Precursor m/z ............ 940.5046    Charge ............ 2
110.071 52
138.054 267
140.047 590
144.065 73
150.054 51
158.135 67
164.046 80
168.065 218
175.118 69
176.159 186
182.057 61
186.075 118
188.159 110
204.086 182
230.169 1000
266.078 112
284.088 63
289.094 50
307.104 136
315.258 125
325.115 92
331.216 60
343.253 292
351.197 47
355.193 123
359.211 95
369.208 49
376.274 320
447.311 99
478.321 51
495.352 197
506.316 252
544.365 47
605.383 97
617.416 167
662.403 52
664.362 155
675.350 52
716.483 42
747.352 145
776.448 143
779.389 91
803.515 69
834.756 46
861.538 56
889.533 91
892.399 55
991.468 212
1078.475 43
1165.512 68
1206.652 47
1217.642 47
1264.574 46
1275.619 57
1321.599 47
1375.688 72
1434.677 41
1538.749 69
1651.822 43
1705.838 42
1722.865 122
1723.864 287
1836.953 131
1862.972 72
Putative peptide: (tmt)-LYVGNLPDDC(cam)QK(tmt) - very strong
PTMs: a TMT 6/10/11-plex tag on the N-terminus, carbamidomethylation on C10 and a TMT 6/10/11-plex tag on K12
Error: +1.7 ppm
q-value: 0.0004
Organism: Nematostella vectensis
Peak identities:
376.274: y1
664.362: y3
779.389: y4
991.468: y6
1275.619: y9
343.253: b1
506.316: b2
605.383: b3
662.403: b4
776.448: b5
889.533: b6
315.258: a1
478.321: a2
861.538: a6
230.169: intact tag

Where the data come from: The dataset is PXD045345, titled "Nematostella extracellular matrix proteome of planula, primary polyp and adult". Source organism: Nematostella vectensis. Digest: trypsin. Recorded on Q Exactive.